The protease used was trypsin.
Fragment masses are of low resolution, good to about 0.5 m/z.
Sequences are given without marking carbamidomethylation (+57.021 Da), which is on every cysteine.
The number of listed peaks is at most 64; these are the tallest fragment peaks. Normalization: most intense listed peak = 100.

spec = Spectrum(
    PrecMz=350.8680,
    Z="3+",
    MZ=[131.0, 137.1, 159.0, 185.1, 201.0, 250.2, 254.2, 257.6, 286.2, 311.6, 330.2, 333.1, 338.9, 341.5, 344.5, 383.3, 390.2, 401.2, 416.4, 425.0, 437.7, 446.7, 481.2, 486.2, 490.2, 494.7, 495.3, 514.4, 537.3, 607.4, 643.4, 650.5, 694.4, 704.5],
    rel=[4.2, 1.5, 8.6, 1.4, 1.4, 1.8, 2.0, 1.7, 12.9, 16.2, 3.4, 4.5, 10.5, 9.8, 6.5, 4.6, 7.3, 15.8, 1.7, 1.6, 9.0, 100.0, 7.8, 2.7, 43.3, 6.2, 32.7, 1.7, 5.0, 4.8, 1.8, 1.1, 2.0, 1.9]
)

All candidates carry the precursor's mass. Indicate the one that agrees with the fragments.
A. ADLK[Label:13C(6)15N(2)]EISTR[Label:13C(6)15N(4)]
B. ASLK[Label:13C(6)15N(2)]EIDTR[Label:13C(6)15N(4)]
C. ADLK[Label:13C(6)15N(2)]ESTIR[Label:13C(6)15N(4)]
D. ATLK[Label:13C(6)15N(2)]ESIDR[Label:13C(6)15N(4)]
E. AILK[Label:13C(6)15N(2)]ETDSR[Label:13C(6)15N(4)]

Answer: B

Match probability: 99%
Ions assigned: 159.0: b2; 286.2: y2; 401.2: y3; 437.7: y7-H2O^2; 446.7: y7^2; 490.2: y8^2; 537.3: b5; 643.4: y5; 650.5: b6